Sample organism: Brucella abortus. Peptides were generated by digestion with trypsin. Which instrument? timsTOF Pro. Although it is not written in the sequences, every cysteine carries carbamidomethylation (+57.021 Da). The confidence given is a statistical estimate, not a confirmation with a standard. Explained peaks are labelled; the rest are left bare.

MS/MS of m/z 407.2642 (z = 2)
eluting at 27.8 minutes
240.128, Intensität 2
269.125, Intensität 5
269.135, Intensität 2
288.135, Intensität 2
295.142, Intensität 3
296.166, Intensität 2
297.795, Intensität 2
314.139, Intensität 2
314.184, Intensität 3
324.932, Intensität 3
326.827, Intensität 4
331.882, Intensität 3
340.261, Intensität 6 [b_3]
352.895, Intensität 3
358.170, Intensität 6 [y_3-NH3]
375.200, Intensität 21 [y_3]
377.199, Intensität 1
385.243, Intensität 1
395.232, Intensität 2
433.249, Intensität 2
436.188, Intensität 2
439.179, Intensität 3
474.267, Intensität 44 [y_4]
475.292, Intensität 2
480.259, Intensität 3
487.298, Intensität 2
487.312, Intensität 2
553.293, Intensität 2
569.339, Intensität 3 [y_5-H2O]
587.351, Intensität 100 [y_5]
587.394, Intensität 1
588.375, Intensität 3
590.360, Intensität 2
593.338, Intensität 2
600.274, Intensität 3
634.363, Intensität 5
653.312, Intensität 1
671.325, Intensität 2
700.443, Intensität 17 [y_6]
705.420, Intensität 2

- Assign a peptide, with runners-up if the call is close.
  LILVAER 99%

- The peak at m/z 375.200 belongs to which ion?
  m/z 375.200 is labelled y_3, which refers to the last 3 residues (AER), charge 1+.